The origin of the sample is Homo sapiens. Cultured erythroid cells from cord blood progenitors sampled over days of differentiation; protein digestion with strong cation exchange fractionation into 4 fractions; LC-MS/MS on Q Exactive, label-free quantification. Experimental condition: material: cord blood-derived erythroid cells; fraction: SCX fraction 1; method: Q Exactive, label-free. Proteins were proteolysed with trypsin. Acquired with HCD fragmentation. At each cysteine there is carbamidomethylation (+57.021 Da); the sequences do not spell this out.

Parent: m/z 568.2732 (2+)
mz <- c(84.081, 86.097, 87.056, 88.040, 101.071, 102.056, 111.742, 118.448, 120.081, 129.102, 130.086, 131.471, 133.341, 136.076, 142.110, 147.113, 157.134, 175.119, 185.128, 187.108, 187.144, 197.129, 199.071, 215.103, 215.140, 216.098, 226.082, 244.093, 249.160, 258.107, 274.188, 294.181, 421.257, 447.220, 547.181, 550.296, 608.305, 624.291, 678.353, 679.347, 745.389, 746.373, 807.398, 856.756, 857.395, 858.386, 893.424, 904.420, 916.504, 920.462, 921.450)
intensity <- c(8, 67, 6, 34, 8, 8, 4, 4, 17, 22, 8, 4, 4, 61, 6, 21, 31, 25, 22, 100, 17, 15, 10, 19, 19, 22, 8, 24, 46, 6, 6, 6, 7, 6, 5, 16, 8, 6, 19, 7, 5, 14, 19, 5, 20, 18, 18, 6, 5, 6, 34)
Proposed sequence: DVNQ(deam)QEFVR (0.70) / DVNQQ(deam)EFVR (0.25)
Same sequence; the site is what is uncertain.
From protein: Small ribosomal subunit protein eS19 (RPS19, P39019) | Position in protein: 8-16 | Neutral mass: 1134.532 Da
Labelled peaks (best match): Imm-N (87.06); a1 (88.04); Imm-Q (101.07); Imm-E (102.06); Imm-F (120.08); y1 (175.12); a2 (187.11); b2 (215.10); y2 (274.19); y3 (421.26); y4 (550.30); y5 (678.35); y6 (807.40); y7-NH3 (904.42); y7 (921.45)